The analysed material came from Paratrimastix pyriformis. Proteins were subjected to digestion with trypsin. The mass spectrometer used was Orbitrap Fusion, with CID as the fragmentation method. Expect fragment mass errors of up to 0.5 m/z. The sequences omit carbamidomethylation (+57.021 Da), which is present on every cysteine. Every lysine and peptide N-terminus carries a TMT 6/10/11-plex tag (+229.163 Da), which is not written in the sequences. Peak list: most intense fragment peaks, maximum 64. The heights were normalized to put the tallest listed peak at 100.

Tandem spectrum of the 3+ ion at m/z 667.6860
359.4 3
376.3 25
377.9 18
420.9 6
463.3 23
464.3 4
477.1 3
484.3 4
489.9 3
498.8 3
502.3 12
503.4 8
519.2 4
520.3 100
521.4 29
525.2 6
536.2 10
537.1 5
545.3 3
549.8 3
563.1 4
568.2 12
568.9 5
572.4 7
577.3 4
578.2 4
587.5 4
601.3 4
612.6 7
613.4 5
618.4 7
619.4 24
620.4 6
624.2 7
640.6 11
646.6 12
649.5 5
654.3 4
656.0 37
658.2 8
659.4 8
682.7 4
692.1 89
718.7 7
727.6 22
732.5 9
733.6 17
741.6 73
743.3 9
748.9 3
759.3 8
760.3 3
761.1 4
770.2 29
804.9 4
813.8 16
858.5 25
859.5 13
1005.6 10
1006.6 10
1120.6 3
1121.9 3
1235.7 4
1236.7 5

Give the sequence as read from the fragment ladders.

The 3+ precursor ion, m/z 667.6860, has neutral mass 2000.036 Da.

y series, read from the C-terminus, starting from water plus a proton (19.018):
y1 376.3: +357.3 = K(+229.16)
y2 463.3: +87.0 = S
y3 520.3: +57.0 = G
y4 619.4: +99.1 = V
Beyond the last y ion, up to the whole peptide (MH+): 1381.6 = a gap, not read here

With a proton (1.007) as the starting point, the b ladder from the N-terminus reads:
b2 545.3: +544.3 = a gap that may be E + W, after taking off the terminal +229.16 (this step gives no order)
b4 759.3: +214.0 = a gap that may be D + V, or L/I + T (this step gives no order)
b5 858.5: +99.2 = V
b6 1005.6: +147.1 = F
b7 1120.6: +115.0 = D
b8 1235.7: +115.1 = D

Joining the ladders at b 1235.7 and y 619.4: 147.0 = perhaps F, or M(+15.99)

That gives <gap 544.3><gap 214.0>VFDD<gap 147.0>VGSK; these steps do not settle the rest.

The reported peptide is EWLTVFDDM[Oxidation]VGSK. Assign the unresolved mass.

544.3: [TMT6plex]-EW, 544.285 by calculation
214.0: LT, 214.132 by calculation
147.0: M[Oxidation], 147.035 by calculation
The whole peptide comes to 2000.033 Da, against 2000.036 measured.

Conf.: confident
Fragment ions:
- y1, 376.3
- y2, 463.3
- y2 isotope, 464.3
- y7++, 498.8
- y3-H2O, 502.3
- y3, 520.3
- y3 isotope, 521.4
- b2, 545.3
- y8++, 572.4
- y4-H2O, 601.3
- b8++, 618.4
- y4, 619.4
- y4 isotope, 620.4
- b9++, 692.1
- b10-H2O++, 732.5
- b10++, 741.6
- b4, 759.3
- b4 isotope, 760.3
- b11++, 770.2
- b5, 858.5
- b5 isotope, 859.5
- b6, 1005.6
- b7, 1120.6
- b8, 1235.7